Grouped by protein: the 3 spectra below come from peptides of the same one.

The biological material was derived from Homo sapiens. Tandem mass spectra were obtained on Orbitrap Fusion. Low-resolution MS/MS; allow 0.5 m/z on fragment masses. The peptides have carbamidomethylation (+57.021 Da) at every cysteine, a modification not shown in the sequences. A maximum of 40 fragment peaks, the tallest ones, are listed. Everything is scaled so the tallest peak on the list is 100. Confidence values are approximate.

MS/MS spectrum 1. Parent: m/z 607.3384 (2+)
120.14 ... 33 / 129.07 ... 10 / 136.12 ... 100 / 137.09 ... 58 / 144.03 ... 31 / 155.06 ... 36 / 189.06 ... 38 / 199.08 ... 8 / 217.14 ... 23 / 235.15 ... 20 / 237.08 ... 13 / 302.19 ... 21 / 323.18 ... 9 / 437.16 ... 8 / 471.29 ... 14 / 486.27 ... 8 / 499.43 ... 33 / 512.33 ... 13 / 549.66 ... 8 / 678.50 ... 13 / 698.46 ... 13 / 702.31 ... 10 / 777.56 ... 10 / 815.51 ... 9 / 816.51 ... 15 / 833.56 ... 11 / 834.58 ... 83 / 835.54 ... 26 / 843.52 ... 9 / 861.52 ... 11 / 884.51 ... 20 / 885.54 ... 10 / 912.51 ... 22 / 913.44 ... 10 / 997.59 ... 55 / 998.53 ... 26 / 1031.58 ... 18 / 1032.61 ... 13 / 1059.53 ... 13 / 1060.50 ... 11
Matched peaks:
- y_1, 155.06
- y_2, 302.19
- y_4, 512.33
- y_5, 678.50
- y_6, 777.56
- y_7, 834.58
- y_8, 997.59
- y_8^2+, 499.43
- b_2, 217.14
- b_4, 437.16
- b_6, 702.31
- b_8, 912.51
- b_9, 1059.53
- y_7-H2O, 816.51
- b_2-H2O, 199.08
- a_2, 189.06
- a_8, 884.51
- a_9, 1031.58
- immonium F, 120.14
- immonium Y, 136.12
- y_7 isotope, 835.54
- b_8 isotope, 913.44
- y_8 isotope, 998.53
- b_9 isotope, 1060.50
Leading candidate: DTYGVR(+10.01)PLFK(+8.01)
Confidence in the match: 99%

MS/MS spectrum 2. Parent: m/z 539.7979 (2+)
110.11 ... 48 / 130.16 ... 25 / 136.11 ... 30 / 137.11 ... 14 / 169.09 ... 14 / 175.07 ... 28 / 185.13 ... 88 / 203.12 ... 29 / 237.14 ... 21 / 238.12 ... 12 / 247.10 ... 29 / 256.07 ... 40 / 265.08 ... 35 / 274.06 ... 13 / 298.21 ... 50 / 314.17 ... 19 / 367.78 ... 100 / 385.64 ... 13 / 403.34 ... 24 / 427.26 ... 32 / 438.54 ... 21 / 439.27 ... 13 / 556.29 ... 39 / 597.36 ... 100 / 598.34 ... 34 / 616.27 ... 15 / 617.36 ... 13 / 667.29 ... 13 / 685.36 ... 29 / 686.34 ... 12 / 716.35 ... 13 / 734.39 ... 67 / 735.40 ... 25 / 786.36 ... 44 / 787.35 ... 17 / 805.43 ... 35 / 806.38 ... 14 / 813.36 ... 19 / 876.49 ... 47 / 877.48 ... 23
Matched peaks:
- y_1, 185.13
- y_2, 298.21
- y_3, 427.26
- y_5, 597.36
- y_6, 734.39
- y_6^2+, 367.78
- y_7, 805.43
- y_7^2+, 403.34
- y_8, 876.49
- b_2, 203.12
- b_3, 274.06
- y_6-H2O, 716.35
- b_3-H2O, 256.07
- a_2, 175.07
- immonium H, 110.11
- y_5 isotope, 598.34
- y_6 isotope, 735.40
- y_7 isotope, 806.38
- y_8 isotope, 877.48
Leading candidate: TTAAHGLELR(+10.01)
Confidence in the match: 99%

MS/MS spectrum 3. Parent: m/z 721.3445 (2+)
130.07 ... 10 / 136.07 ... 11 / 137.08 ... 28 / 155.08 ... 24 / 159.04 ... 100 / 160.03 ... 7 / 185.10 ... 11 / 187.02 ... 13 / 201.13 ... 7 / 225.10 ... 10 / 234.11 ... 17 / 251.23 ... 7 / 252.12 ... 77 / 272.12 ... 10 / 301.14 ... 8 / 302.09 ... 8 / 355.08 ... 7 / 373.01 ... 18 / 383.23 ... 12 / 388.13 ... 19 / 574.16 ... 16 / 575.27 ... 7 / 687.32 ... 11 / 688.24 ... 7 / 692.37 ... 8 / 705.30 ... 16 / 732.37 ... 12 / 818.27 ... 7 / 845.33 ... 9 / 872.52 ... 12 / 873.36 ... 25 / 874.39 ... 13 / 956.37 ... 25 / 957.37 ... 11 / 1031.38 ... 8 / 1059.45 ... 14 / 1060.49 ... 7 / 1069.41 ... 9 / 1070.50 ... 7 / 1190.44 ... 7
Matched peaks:
- y_1, 155.08
- y_2, 252.12
- y_3, 383.23
- y_5, 732.37
- y_7, 956.37
- y_8, 1069.41
- b_2, 187.02
- b_3, 373.01
- b_7, 873.36
- b_8, 1059.45
- b_9, 1190.44
- y_1-H2O, 137.08
- y_2-H2O, 234.11
- b_3-H2O, 355.08
- b_6-H2O, 692.37
- a_7, 845.33
- a_8, 1031.38
- immonium Y, 136.07
- b_7 isotope, 874.39
- y_7 isotope, 957.37
- b_8 isotope, 1060.49
- y_8 isotope, 1070.50
Leading candidate: ADWLSHYWMPK(+8.01)
Confidence in the match: 99%

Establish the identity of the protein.
Asparagine synthetase [glutamine-hydrolyzing] (ASNS, P08243).

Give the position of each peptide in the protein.
DTYGVRPLFK (138-147), TTAAHGLELR (408-417), ADWLSHYWMPK (530-540).

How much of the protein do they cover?
6% (31 of 561 residues).